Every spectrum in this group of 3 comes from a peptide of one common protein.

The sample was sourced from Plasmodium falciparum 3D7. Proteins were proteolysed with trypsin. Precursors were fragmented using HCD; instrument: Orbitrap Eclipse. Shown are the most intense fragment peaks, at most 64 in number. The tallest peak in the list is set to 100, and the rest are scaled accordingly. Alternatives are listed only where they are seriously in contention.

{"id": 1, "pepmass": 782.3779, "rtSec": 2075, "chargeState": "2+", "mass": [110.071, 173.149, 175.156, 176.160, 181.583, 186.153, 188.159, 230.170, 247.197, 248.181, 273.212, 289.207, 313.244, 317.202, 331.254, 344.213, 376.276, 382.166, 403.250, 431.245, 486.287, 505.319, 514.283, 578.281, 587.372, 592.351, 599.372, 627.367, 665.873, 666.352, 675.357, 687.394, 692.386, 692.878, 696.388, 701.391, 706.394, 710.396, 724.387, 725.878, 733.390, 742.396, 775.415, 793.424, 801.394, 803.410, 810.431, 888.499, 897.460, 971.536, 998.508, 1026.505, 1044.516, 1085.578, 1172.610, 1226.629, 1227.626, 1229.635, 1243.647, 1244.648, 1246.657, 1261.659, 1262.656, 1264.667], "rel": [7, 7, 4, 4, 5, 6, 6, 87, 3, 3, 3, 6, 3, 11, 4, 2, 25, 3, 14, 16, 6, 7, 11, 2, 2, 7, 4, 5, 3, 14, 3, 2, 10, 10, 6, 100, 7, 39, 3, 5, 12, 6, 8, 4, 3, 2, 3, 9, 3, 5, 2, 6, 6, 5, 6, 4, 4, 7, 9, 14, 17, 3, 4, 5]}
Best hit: [+229.1629]-SNM[+15.9949]LS[+79.9663]NSEK[+229.1629]
Probability: 99%
Also possible: none
Labelled peaks: 230.170 (cleaved tag); 376.276 (y(1)); 431.245 (b(2)); 403.250 (a(2)); 733.390 (prec-H3PO4^2+); 514.283 (b(3)-CH4SO); 317.202 (b(1)); 888.499 (y(6)-H3PO4); 775.415 (y(5)-H3PO4); 505.319 (y(2)); 592.351 (y(3)); 706.394 (y(4)); 289.207 (a(1)); 627.367 (b(4)-CH4SO); 578.281 (b(3))

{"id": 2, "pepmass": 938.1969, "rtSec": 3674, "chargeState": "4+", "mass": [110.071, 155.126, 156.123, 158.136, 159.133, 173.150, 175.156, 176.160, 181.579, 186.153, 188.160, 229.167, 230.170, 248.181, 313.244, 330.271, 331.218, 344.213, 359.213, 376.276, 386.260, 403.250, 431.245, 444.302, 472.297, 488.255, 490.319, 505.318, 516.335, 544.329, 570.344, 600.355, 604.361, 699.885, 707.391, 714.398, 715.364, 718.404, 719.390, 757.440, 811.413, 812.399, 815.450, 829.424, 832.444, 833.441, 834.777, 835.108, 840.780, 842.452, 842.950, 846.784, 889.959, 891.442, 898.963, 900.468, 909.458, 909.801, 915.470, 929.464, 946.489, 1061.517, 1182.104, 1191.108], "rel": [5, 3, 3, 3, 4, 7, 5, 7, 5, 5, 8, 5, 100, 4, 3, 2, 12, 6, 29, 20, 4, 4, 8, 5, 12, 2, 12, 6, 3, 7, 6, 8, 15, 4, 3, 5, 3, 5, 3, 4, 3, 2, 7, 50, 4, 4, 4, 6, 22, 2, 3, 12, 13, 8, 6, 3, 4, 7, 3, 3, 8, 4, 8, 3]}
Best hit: [+229.1629]-EIQNDPK[+229.1629]DS[+79.9663]ELEK[+229.1629]NS[+79.9663]DNNNNNNK[+229.1629]
Probability: 99%
Also possible: none
Labelled peaks: 230.170 (cleaved tag); 829.424 (b(5)); 359.213 (b(1)); 376.276 (y(1)); 604.361 (y(3)); 331.218 (a(1)); 472.297 (b(2)); 490.319 (y(2)); 600.355 (b(3)); 946.489 (y(6)); 570.344 (int DPK[+229.1629]); 444.302 (a(2)); 714.398 (b(4)); 718.404 (y(4)); 833.441 (y(5) isotope); 832.444 (y(5)); 699.885 (b(8)^2+); 909.458 (b(6)-NH3); 811.413 (b(5)-H2O); 929.464 (y(6)-NH3); 812.399 (b(5)-NH3)

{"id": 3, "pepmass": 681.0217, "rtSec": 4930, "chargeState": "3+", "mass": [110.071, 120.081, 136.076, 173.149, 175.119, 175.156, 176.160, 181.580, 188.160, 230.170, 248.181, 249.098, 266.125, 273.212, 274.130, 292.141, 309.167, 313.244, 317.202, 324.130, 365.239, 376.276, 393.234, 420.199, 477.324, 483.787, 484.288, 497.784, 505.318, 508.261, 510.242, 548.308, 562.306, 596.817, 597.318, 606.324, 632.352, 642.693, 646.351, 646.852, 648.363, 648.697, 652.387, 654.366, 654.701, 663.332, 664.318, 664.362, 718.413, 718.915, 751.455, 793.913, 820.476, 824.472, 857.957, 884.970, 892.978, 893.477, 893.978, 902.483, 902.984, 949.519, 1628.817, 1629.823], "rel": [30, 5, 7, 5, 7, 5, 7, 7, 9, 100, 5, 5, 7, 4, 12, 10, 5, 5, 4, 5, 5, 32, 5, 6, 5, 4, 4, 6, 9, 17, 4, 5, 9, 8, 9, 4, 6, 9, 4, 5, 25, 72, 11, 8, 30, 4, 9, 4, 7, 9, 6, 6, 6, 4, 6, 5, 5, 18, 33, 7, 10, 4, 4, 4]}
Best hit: [+229.1629]-YDK[+229.1629]EES[+79.9663]VFEK[+229.1629]
Probability: 99%
Also possible: none
Labelled peaks: 230.170 (cleaved tag); 376.276 (y(1)); 648.363 (prec-H3PO4^3+); 508.261 (b(2)); 652.387 (y(3)); 718.915 (y(8)-H3PO4^2+ isotope); 562.306 (b(5)^2+); 505.318 (y(2)); 597.318 (b(6)-H3PO4^2+ isotope); 596.817 (b(6)-H3PO4^2+); 136.076 (imm Y); 718.413 (y(8)-H3PO4^2+); 751.455 (y(4)); 820.476 (y(5)-H3PO4); 497.784 (b(4)^2+); 120.081 (imm F); 365.239 (a(1)); 646.852 (b(7)-H3PO4^2+ isotope); 393.234 (b(1)); 949.519 (y(6)-H3PO4); 646.351 (b(7)-H3PO4^2+)

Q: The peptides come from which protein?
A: Bromodomain protein, putative (PF3D7_1234100, Q8I581).